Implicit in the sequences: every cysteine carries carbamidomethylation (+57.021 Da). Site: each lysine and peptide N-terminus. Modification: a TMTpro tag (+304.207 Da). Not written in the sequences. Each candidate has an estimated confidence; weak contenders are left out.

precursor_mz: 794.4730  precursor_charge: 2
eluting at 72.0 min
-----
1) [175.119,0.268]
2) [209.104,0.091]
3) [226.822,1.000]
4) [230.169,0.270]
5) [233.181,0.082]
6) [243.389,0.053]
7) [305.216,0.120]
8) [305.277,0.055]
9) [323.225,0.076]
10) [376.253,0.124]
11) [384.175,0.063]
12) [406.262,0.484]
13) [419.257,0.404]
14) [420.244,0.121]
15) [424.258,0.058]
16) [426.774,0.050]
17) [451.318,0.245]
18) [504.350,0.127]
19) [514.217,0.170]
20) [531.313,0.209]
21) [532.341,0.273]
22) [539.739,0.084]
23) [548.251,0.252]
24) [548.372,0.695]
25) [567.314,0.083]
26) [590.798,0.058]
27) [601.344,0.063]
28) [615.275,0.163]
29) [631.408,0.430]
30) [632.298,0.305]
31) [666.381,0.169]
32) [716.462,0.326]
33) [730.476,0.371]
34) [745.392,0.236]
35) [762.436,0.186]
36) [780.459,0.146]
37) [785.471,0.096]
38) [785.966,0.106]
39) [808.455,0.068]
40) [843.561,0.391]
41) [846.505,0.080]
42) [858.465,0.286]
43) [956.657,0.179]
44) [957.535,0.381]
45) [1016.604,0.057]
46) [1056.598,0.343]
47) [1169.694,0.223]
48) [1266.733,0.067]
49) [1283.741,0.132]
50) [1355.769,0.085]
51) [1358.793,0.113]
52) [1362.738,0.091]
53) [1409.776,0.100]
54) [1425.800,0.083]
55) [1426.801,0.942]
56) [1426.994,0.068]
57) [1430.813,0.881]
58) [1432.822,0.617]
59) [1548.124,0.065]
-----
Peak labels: 175.119 [y1 +R], 632.298 [y6], 858.465 [y8 +IL], 957.535 [y9 +V], 1056.598 [y10 +V], 1169.694 [y11 +I], 419.257 [b1 +N], 532.341 [b2 +I], 631.408 [b3 +V], 730.476 [b4 +V], 843.561 [b5 +I], 615.275 [y6-17], 504.350 [a2], 785.471 [prec-18^2], 785.966 [prec-17^2], 305.216 [cleaved tag]
Peptide call: NIVVILPSSGER
Confidence: 0.99
Bond coverage: 7 of 11

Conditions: Cleaved with trypsin. For these measurements the instrument was Orbitrap Fusion Lumos.